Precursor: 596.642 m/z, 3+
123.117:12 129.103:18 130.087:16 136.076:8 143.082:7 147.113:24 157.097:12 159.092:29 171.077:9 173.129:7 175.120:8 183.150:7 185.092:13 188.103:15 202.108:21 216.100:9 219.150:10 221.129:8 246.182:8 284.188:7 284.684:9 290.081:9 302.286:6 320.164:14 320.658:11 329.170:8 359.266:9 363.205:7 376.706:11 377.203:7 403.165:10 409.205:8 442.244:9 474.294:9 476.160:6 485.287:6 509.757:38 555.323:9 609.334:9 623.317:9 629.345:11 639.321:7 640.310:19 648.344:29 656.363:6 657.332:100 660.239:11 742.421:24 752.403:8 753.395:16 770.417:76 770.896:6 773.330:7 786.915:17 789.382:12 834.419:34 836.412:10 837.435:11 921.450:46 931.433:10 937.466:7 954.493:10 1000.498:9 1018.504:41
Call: NTGRVELPSWC[Propionamide]DLVK
Estimated probability: 90%
Competing matches: none
Mods: propionamide on C11
Calculated mass: 1786.9036 Da
Cleavages seen: 11 of 14
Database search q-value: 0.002
Source protein: 40S ribosomal protein S19 (Esi_0187_0055, D7FP92)
Residues: 29-43
Stretches of unproven order: G3-E6
Peak assignments: y1-H2O (129.103), y1-NH3 (130.087), y1 (147.113), int(PS-CO) (157.097), immonium W (159.092), int(PS) (185.092), a2 (188.103), b2 (216.100), y2 (246.182), int(C[Propionamide]D) (290.081), b6-H2O²⁺ (320.164), b6-NH3²⁺ (320.658), b6²⁺ (329.170), y3 (359.266), b7-H2O²⁺ (376.706), b7-NH3²⁺ (377.203), int(C[Propionamide]DL) (403.165), int(GRVE) (442.244), y4 (474.294), int(WC[Propionamide]D) (476.160), y8²⁺ (509.757), b6-H2O (639.321), b6-NH3 (640.310), y5 (648.344), b6 (657.332), a7 (742.421), b7-H2O (752.403), b7-NH3 (753.395), b7 (770.417), int(PSWC[Propionamide]DL) (773.330), y13²⁺ (786.915), y6 (834.419), y14²⁺ (837.435), y7 (921.450), y8-H2O (1000.498), y8 (1018.504)

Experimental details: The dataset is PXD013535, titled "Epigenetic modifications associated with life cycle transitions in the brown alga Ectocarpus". Taxon: Ectocarpus siliculosus. Recorded for this sample: strain: Ec32; material: histones from isolated nuclei; extract: acid-extracted histones, SDS-PAGE gel band, protease digest. The proteins underwent trypsin digestion. How were the spectra acquired? On Q Exactive HF-X, using HCD.